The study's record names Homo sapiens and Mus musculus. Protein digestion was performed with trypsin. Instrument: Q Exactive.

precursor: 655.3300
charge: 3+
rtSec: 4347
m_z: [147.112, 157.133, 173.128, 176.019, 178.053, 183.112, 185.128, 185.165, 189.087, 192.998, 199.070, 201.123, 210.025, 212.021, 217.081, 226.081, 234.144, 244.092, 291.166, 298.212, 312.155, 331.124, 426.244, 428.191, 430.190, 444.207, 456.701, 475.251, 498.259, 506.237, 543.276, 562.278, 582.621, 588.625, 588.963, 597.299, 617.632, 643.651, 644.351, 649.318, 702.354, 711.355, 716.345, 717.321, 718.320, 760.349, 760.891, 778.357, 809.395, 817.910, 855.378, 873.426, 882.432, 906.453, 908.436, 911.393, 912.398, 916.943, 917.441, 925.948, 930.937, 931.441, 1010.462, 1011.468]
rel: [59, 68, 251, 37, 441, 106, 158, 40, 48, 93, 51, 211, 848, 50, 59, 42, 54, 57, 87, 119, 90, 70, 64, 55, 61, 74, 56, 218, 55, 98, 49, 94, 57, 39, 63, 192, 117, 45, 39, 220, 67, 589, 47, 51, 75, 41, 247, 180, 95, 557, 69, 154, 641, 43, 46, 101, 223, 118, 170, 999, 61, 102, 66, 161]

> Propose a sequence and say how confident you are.
- LSENVIDRMKESSPSGSK 99%

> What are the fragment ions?
147.112 is y1, 234.144 is y2, 291.166 is y3, 475.251 is y5, 562.278 is y6, 649.318 is y7, 778.357 is y8, 906.453 is y9, 597.299 is y11 2+, 711.355 is y13 2+, 760.891 is y14 2+, 817.910 is y15 2+, 882.432 is y16 2+, 588.625 is y16 3+, 925.948 is y17 2+, 617.632 is y17 3+, 201.123 is b2, 444.207 is b4, 543.276 is b5, 760.349 is y8-H2O, 702.354 is y13-H2O 2+, 809.395 is y15-NH3 2+, 873.426 is y16-H2O 2+, 916.943 is y17-H2O 2+, 917.441 is y17-NH3 2+, 183.112 is b2-H2O, 312.155 is b3-H2O, 173.128 is a2, 189.087 is int SE-CO, 199.070 is int SE-H2O, 217.081 is int SE, 226.081 is int EN-H2O, 244.092 is int EN, 331.124 is int SEN, 430.190 is int SENV, 588.963 is y16 3+ isotope